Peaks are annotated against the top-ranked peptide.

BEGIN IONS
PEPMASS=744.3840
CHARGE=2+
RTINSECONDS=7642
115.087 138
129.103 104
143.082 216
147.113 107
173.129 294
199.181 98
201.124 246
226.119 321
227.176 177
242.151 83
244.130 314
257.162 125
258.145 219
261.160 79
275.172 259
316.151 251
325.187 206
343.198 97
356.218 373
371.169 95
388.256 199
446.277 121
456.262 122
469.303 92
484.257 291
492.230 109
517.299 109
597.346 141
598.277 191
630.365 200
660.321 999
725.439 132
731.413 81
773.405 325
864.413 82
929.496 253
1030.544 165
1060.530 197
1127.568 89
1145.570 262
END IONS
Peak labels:
* 147.11 = y1
* 492.23 = y4
* 660.32 = y6
* 773.41 = y7
* 929.50 = y9
* 1030.54 = y10
* 1145.57 = y11
* 143.08 = b1
* 244.13 = b2
* 343.20 = b3
* 129.10 = y1-H2O
* 258.15 = y2-H2O
* 1127.57 = y11-H2O
* 226.12 = b2-H2O
* 325.19 = b3-H2O
* 115.09 = a1
* 173.13 = internal TV-CO
* 201.12 = internal TV
* 316.15 = internal TVD
Rank 1: [+43.0058]-VTVDTGVIPASEEK
Estimated probability: 99%
PTMs: carbamylation on the N-terminus; Elemental formula: C63H106N16O25; Matched intensity: 59%; From protein: Eukaryotic translation initiation factor 5B (EIF5B, O60841); Measured neutral mass: 1486.753 Da; Stretches of unproven order: G6-V7, P9-A10, S11-E13

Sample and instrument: Source species: Homo sapiens. Conditions of this sample: strain: HEK293T; material: cells; method: Q Exactive, data-dependent MS/MS. Protease used: trypsin. MS2 fragmentation method: HCD.